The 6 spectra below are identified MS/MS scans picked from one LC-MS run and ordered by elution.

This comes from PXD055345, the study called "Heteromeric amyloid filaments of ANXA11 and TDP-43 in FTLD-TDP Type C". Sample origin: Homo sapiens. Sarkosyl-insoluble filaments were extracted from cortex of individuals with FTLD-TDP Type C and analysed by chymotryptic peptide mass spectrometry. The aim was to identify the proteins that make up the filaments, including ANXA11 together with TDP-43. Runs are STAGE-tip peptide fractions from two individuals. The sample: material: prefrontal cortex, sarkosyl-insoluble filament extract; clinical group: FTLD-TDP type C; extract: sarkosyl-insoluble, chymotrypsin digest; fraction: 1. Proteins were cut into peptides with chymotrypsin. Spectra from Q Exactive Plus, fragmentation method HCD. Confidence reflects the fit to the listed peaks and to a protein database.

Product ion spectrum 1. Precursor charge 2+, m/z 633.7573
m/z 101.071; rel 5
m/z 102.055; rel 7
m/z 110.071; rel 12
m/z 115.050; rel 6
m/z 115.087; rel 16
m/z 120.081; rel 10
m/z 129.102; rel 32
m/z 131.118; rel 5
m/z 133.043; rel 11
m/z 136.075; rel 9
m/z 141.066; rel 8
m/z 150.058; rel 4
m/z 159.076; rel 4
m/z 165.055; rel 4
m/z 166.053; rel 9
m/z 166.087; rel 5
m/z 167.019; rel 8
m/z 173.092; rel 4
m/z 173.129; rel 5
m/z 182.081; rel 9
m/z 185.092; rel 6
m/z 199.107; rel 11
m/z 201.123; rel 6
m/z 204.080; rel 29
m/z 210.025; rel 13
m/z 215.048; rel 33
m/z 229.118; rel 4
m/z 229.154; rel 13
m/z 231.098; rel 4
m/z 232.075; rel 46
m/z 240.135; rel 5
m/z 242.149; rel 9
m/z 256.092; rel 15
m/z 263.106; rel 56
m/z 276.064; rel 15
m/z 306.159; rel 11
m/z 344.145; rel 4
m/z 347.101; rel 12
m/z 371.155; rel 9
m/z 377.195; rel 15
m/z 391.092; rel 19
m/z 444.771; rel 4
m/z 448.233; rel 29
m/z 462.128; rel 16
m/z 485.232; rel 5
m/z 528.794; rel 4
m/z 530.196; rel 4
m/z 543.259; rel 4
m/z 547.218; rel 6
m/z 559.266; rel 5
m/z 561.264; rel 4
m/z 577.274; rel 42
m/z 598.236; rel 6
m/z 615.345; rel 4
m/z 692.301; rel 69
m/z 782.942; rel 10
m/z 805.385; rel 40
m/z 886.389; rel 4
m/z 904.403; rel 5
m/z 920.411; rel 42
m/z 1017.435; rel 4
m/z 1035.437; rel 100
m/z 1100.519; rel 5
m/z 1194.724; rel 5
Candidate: AC(+57.02)DDLDEAARM (confidence 0.99)
From protein: Succinate--CoA ligase [ADP-forming] subunit beta, mitochondrial (SUCLA2, Q9P2R7)
Order taken from the database: none
Fragment matches: Imm-E (102.06), Imm-C(cam) (133.04), y1 (150.06), internal DL-CO (201.12), a2 (204.08), internal DL (229.12), b2 (232.08), internal C(+57.02)D (276.06), y2 (306.16), internal DDL (344.15), b3 (347.10), y3 (377.20), internal C(+57.02)DD (391.09), y4 (448.23), b4 (462.13), y5-H2O (559.27), y5 (577.27), y10^2 (598.24), y6 (692.30), y7 (805.39), y8 (920.41), y9-H2O (1017.44), y9 (1035.44)

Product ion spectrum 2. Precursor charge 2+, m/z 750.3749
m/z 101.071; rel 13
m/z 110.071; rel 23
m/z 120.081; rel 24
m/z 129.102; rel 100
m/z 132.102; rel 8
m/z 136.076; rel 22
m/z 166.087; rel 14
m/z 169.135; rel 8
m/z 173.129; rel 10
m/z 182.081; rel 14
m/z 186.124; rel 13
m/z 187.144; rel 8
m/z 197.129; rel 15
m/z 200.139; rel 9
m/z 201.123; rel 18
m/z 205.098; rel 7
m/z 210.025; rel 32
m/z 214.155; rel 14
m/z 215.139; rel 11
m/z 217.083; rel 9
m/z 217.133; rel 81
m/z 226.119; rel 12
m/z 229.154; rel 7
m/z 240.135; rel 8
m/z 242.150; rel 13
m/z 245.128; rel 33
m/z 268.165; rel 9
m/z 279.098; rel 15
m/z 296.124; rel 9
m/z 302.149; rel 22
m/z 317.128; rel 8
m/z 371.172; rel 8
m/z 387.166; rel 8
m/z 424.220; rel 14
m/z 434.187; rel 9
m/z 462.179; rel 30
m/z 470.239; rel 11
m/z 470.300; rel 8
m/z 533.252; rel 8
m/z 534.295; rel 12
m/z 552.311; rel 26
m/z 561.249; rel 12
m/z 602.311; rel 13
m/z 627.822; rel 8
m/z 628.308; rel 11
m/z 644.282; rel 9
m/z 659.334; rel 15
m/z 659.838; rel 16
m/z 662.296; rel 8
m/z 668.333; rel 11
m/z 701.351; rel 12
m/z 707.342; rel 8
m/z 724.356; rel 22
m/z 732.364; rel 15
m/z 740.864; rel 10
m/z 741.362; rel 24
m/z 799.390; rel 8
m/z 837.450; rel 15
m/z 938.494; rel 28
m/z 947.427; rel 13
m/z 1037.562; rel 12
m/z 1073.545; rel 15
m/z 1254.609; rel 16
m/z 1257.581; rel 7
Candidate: PFGC(+57.02)VTLGDKKNY with an M+1 precursor (confidence 0.99)
From protein: CaM kinase-like vesicle-associated protein (CAMKV, Q8NCB2)
Order taken from the database: G8-D9
Fragment matches: Imm-F (120.08), Imm-Y (136.08), internal VT-CO (173.13), y1 (182.08), internal TL-CO (187.14), internal TL-H2O (197.13), internal VT (201.12), internal FG (205.10), internal TL (215.14), a2 (217.13), b2 (245.13), y2-NH3 (279.10), y2 (296.12), b3 (302.15), internal GC(+57.02)V (317.13), y3 (424.22), a4 (434.19), b4 (462.18), a5 (533.25), y4 (552.31), b5 (561.25), b11^2 (602.31), b6-H2O (644.28), b12^2 (659.33), b12^2 iso1 (659.84), b6 (662.30), y12^2 (701.35), y6-NH3 (707.34), y6 (724.36), prec-H2O^2 (740.86), prec-NH3^2 (741.36), y7 (837.45), y8 (938.49), b9 (947.43), y9 (1037.56), y11 (1254.61)

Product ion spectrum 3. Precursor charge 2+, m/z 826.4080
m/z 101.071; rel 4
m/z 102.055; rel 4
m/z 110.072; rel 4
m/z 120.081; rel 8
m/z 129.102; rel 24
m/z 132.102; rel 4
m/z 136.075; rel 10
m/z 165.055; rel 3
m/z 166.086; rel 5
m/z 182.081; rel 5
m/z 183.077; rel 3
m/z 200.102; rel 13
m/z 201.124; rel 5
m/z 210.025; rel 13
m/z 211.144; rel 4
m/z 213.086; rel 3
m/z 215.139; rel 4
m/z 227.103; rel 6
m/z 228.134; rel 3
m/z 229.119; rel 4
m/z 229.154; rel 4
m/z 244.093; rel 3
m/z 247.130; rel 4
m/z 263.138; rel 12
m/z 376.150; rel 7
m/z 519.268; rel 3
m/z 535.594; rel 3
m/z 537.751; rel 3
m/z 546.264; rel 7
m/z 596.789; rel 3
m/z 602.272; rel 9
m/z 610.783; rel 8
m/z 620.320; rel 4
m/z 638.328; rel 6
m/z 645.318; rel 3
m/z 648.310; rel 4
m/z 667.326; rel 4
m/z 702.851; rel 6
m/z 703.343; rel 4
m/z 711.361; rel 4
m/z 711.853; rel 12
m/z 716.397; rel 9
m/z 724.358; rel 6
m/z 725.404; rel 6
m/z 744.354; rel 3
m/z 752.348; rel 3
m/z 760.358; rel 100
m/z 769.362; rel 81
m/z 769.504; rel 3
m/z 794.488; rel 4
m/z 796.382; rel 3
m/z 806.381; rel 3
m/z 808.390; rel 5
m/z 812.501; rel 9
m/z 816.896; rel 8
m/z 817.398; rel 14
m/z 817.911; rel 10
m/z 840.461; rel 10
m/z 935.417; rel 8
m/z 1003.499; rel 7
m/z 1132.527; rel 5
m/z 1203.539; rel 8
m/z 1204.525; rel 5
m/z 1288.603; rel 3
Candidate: AQYRESAEREIADL with an M+1 precursor (confidence 0.99)
From protein: Rab GTPase-binding effector protein 1 (RABEP1, Q15276)
Order taken from the database: A1-Q2, Y3-R4, S6-A7
Fragment matches: Imm-Q (101.07), Imm-E (102.06), y1 (132.10), Imm-Y (136.08), b2-NH3 (183.08), b2 (200.10), y2-H2O (229.12), y2 (247.13), b4 (519.27), b9-NH3^2 (537.75), b9^2 (546.26), b10-NH3^2 (602.27), b10^2 (610.78), b5 (648.31), b11^2 (667.33), b12^2 (702.85), y6 (716.40), b13^2 (760.36), b7 (806.38), prec-H2O^2 (816.90), prec-NH3^2 (817.40), b8 (935.42), y9 (1003.50), y10 (1132.53), b10-NH3 (1203.54)

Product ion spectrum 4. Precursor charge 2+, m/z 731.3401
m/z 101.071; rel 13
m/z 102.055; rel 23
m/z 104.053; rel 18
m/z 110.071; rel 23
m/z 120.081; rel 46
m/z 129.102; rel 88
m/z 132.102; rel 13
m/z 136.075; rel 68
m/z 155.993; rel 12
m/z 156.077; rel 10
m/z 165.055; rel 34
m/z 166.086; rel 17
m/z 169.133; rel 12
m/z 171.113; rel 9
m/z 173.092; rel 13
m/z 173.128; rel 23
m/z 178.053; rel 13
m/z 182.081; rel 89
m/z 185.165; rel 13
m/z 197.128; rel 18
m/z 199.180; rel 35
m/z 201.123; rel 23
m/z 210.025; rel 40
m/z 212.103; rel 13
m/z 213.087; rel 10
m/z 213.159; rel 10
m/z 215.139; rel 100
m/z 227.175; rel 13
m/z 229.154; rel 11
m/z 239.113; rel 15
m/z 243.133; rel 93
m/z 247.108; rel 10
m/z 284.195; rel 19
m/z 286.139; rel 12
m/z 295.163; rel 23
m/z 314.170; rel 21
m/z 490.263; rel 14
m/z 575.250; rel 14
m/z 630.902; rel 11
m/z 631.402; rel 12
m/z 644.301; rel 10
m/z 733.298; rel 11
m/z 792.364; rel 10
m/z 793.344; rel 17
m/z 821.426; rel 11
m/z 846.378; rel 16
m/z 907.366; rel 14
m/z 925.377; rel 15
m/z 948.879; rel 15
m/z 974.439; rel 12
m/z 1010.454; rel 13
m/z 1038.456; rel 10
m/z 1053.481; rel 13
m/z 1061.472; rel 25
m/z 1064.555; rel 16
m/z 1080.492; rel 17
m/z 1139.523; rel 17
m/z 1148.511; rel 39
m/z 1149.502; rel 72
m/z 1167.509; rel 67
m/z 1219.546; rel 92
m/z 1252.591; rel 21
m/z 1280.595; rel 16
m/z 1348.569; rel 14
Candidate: LEASSQLEEASIY plus a sodium ion in place of a proton (+21.982 Da), site not determined (confidence 0.90)
From protein: Phosphatidylserine lipase ABHD16A (ABHD16A, O95870)
Fragment matches: Imm-Q (101.07), Imm-E (102.06), Imm-Y (136.08), internal SI-CO (173.13), y1 (182.08), internal SI (201.12), a2 (215.14), b2 (243.13), y2 (295.16), b3 (314.17), y6 (733.30), y7 (846.38), y8 (974.44), y9 (1061.47), b10 (1080.49), y10 (1148.51), b11-H2O (1149.50), b11 (1167.51), y11 (1219.55), a12 (1252.59), b12 (1280.60), y12 (1348.57)

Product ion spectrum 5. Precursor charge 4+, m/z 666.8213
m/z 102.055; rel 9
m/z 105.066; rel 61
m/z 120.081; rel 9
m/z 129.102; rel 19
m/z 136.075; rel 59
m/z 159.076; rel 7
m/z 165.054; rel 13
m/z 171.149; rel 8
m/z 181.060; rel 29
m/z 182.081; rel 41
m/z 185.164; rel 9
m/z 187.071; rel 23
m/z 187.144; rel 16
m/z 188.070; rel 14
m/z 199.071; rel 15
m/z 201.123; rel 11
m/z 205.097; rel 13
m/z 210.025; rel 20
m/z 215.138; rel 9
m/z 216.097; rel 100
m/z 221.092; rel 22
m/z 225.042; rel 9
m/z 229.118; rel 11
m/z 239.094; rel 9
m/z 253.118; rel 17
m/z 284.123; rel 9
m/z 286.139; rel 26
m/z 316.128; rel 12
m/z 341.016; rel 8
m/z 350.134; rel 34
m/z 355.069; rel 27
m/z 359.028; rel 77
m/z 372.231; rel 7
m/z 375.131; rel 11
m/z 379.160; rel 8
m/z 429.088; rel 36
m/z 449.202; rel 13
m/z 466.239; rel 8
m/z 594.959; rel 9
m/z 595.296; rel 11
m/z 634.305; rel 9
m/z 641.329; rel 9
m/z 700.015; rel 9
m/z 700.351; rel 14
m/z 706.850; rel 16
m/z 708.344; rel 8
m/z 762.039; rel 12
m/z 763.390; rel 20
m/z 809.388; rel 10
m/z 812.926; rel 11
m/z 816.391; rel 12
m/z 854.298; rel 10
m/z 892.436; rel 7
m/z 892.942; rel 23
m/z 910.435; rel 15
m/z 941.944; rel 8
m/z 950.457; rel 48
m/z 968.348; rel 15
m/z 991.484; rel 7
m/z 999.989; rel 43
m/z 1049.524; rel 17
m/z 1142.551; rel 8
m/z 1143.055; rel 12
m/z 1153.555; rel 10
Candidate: SQYGEVVDC(+57.02)VIMKDKTTNQSRGF with an M+2 precursor (confidence 0.99)
From protein: DAZ-associated protein 1 (DAZAP1, Q96EP5)
Order taken from the database: S1-Q2, G4-E5, D14-K15, N18-Q19, S20-F23
Fragment matches: Imm-E (102.06), Imm-F (120.08), Imm-Y (136.08), internal GE-CO (159.08), internal GE (187.07), b2-NH3 (199.07), internal EV-CO (201.12), y2-H2O (205.10), b2 (216.10), internal YG (221.09), internal EV (229.12), internal GEV (286.14), internal YGE (350.13), internal VDC(+57.02) (375.13), b3 (379.16), internal YGEV (449.20), y4 (466.24), y11^2 (641.33), y18^3 (700.02), y18^3 iso1 (700.35), y12^2 (706.85), y6 (708.34), y13^2 (763.39), y7 (809.39), y14^2 (812.93), y21^3 (816.39), y15^2 (892.94), y8 (910.44), y16-NH3^2 (941.94), y16^2 (950.46), y17-NH3^2 (991.48), y17^2 (999.99), y18^2 (1049.52), y10 (1153.56)

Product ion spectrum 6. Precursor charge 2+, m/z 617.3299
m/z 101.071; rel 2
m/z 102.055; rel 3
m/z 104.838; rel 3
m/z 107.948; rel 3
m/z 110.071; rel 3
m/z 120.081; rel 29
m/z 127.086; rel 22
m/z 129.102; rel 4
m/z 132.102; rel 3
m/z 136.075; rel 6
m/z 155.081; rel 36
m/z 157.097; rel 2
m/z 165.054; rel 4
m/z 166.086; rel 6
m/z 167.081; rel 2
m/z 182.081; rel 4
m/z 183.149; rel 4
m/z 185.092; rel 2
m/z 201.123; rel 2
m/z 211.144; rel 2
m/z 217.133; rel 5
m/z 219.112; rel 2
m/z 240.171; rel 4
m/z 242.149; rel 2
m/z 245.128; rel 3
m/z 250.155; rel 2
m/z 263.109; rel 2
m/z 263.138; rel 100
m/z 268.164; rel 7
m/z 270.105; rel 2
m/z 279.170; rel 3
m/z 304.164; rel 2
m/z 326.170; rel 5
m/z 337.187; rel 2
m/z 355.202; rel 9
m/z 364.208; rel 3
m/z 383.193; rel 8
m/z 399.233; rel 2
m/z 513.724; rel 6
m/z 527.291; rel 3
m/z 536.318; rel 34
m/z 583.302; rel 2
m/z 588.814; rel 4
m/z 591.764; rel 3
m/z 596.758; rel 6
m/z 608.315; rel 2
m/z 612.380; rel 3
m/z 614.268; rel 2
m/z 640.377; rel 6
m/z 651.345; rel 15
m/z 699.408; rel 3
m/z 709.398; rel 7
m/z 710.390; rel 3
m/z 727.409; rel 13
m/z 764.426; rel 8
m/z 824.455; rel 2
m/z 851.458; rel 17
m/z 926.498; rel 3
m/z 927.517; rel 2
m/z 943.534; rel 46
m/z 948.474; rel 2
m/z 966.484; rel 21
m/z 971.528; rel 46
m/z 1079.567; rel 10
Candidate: GPLDSLN(+0.98)TRLF (confidence 0.99)
From protein: Pyruvate carboxylase, mitochondrial (PC, P11498)
Order taken from the database: T8-R9
Fragment matches: Imm-F (120.08), a2 (127.09), b2 (155.08), y1 (166.09), internal PL-CO (183.15), internal SL (201.12), internal PL (211.14), a3 (240.17), b3-H2O (250.16), b3 (268.16), y2 (279.17), internal PLD (326.17), b4 (383.19), y4 (536.32), b6 (583.30), y10^2 (588.81), prec-H2O^2 (608.32), y5 (651.35), y6 (764.43), y7 (851.46), y8-H2O (948.47), y8 (966.48), y9 (1079.57)